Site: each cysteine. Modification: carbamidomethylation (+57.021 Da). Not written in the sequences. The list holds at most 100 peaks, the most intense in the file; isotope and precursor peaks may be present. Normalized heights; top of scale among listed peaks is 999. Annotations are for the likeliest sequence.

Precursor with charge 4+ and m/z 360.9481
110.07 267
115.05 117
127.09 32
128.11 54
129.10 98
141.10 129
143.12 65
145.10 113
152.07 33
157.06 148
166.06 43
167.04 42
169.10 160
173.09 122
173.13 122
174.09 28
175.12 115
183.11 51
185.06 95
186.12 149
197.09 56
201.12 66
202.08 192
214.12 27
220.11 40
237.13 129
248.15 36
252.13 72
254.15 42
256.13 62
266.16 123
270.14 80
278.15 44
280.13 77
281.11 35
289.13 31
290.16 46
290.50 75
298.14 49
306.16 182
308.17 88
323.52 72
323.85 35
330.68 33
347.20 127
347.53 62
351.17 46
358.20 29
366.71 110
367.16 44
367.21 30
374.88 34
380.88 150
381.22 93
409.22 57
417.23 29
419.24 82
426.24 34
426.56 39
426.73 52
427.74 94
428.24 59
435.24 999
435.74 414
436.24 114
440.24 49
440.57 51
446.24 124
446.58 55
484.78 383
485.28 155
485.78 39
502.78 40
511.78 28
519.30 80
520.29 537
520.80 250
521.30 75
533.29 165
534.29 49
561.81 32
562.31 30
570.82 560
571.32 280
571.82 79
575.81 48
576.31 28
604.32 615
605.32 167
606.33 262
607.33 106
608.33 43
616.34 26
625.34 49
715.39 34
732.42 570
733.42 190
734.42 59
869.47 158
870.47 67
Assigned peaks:
| m/z | ion |
|---|---|
| 175.12 | y1 +R |
| 306.16 | y2 +M |
| 419.24 | y3 +I |
| 533.29 | y4 +N |
| 604.32 | y5 +A |
| 732.42 | y6 +K |
| 366.71 | y6²⁺ |
| 869.47 | y7 +H |
| 435.24 | y7²⁺ |
| 290.50 | y7³⁺ |
| 484.78 | y8²⁺ +V |
| 323.52 | y8³⁺ |
| 520.29 | y9²⁺ +A |
| 347.20 | y9³⁺ |
| 570.82 | y10²⁺ +T |
| 380.88 | y10³⁺ |
| 202.08 | b2 +SN |
| 289.13 | y2-NH3 |
| 715.39 | y6-NH3 |
| 358.20 | y6-NH3²⁺ |
| 426.73 | y7-NH3²⁺ |
| 561.81 | y10-H2O²⁺ |
| 185.06 | b2-NH3 |
| 446.24 | b9-NH3²⁺ |
| 174.09 | a2 |
| 145.10 | TA-CO internal |
| 173.09 | TA internal |
| 173.13 | VT-CO internal |
| 183.11 | VT-H2O internal |
| 186.12 | NV-CO internal |
| 201.12 | VT internal |
| 214.12 | NV internal |
| 237.13 | VH internal |
| 266.16 | HK internal |
| 308.17 | AVH internal |
| 409.22 | TAVH internal |
| 110.07 | immonium H |
| 323.85 | y8³⁺+i |
| 347.53 | y9³⁺+i |
| 367.21 | y6²⁺+i |
| 381.22 | y10³⁺+i |
| 435.74 | y7²⁺+i |
| 436.24 | y7²⁺+2i |
| 485.28 | y8²⁺+i |
| 485.78 | y8²⁺+2i |
| 520.80 | y9²⁺+i |
| 521.30 | y9²⁺+2i |
| 534.29 | y4+i |
| 562.31 | y10-H2O²⁺+i |
| 571.32 | y10²⁺+i |
| 571.82 | y10²⁺+2i |
| 605.32 | y5+i |
| 733.42 | y6+i |
| 734.42 | y6+2i |
| 870.47 | y7+i |
Matches: {"SNVTAVHKANIMR": 0.99}
Formula: C60H105N21O18S
Calculated mass: 1439.7667 Da
Precursor error: -2.4 ppm
Explained intensity: 76%
From protein: Isocitrate dehydrogenase [NAD] subunit alpha, mitochondrial (IDH3A, P50213)
Residues: 193-205
Stretches of unproven order: S1-N2

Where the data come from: The sample was prepared from Homo sapiens. enzyme=trypsin. Ions fragmented via HCD.